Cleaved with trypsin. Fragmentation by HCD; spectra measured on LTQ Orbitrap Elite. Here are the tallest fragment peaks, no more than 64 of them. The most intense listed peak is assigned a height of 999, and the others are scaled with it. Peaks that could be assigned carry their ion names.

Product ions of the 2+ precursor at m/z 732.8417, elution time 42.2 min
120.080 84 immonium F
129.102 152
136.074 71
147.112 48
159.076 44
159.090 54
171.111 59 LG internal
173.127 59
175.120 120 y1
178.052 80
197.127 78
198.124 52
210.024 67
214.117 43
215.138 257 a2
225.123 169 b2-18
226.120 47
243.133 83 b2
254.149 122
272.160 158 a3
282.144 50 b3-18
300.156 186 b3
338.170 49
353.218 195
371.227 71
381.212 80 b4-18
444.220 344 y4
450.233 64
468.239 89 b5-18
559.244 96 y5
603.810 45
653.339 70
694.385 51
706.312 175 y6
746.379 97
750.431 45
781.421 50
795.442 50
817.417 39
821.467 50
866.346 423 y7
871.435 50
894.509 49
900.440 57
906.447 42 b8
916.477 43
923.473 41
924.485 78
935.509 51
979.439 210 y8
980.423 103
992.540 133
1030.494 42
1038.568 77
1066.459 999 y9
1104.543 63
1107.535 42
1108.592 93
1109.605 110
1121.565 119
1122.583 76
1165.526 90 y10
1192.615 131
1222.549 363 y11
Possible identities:
1. ELGVSLC[Carbamidomethyl]FDGPDR (near certain)
Mods: carbamidomethylation on C7
Elemental formula: C62H97N17O22S
Precursor mass error: -1.8 ppm
Explained intensity: 56%
Cleavages seen: 9 of 12
Precursor neutral mass: 1463.669 Da